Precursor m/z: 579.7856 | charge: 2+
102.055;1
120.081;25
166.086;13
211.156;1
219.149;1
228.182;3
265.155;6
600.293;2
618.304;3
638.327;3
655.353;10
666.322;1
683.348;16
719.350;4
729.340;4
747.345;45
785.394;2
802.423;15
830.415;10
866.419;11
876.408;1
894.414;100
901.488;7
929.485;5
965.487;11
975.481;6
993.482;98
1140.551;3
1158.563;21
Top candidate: RVM(+15.99)GGTEFVF
ID confidence: 90%
Modifications: oxidation on M3
Elemental formula: C52H79N13O15S
Mass error: +2.3 ppm
Share of listed intensity explained: 90%
Protein: Protein APCDD1 (APCDD1, Q8J025)
Protein positions: 355-364
Species: Homo sapiens
Order not shown by the fragments: R1-T6
Peak assignments: y1 at 166.086 | y2 at 265.155 | b6 at 618.304 | b7 at 747.345 | b8 at 894.414 | b9 at 993.482 | b6-H2O at 600.293 | b7-CH4SO at 683.348 | b7-H2O at 729.340 | b8-CH4SO at 830.415 | b8-H2O at 876.408 | b9-CH4SO at 929.485 | b9-H2O at 975.481 | a2 at 228.182 | a7 at 719.350 | a8 at 866.419 | a9 at 965.487 | parent at 1158.563 | E immonium at 102.055 | F immonium at 120.081

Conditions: The sample was prepared from Homo sapiens. Peptides analyzed as is, no protease digest. Measurements were performed with Orbitrap Fusion as the instrument.